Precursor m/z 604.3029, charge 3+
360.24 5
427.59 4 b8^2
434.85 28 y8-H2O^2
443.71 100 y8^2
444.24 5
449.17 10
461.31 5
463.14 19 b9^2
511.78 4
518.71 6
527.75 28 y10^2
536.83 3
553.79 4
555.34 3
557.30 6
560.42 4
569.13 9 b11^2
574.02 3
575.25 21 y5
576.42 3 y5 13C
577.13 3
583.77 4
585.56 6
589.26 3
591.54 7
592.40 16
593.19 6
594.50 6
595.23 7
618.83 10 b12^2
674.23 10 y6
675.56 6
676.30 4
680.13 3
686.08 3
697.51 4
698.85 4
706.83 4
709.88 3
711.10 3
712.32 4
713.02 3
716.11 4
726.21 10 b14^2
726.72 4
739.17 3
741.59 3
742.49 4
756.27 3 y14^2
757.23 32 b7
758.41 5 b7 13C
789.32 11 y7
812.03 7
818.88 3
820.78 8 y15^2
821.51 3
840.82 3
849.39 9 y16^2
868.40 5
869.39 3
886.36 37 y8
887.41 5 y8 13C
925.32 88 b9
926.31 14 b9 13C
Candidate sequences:
  IGEDKDVPAPDVNTGQR | 0.99
Modified residues: none; Calculated mass: 1809.8857 Da; Error: +0.6 ppm; Share of listed intensity explained: 70%; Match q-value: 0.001; From protein: NADP-specific glutamate dehydrogenase A1 (gdhA1, Q9HRM7); Organism: Halobacterium salinarum; Cleavage: one end was not made by the enzyme; Residues the ladder does not order: D4-V7, N13-T14, G15-R17

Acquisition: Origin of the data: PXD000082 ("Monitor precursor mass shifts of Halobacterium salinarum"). Species listed for the study: Halobacterium salinarum and Homo sapiens. Experimental condition: strain: NRC-1; material: gas vesicle-depleted cell lysate; medium: complex Halobacterium medium with trace metals (CM+). Enzyme used for proteolysis: trypsin. Instrument used: LTQ Orbitrap. Fragmentation used: CID. Fragment tolerance: 0.5 m/z.